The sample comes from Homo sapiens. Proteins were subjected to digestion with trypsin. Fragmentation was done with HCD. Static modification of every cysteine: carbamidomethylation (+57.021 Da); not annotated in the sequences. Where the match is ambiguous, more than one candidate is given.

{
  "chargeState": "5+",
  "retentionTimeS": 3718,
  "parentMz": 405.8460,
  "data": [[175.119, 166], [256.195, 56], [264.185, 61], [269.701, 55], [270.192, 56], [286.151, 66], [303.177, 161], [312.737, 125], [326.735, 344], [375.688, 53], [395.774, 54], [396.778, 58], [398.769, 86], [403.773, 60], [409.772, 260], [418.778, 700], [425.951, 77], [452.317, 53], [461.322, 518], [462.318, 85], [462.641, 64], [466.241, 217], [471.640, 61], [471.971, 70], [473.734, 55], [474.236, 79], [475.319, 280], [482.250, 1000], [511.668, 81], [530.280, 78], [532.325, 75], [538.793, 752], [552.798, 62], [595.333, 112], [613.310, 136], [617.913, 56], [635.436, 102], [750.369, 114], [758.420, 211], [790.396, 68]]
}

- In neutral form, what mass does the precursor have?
  2024.194 Da; that is (m/z − 1.00728) times 5.

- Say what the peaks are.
  - 175.12: y1
- 270.19: b2
- 286.15: y2-NH3
- 303.18: y2
- 326.74: b5++
- 375.69: y5++
- 409.77: b7-H2O++
- 418.78: b7++
- 425.95: b11+++
- 466.24: y3
- 471.64: b12+++
- 471.97: b12+++ isotope
- 473.73: y7-NH3++
- 475.32: b8++
- 482.25: y7++
- 530.28: y8-NH3++
- 538.79: y8++
- 595.33: y9++
- 613.31: y4
- 635.44: b5-NH3
- 750.37: y5

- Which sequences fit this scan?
  1. IRRLLPSLIGRHFYQR, probability 99%

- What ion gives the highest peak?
  m/z 482.250 is y7++: the last 7 residues (GRHFYQR), charge 2+.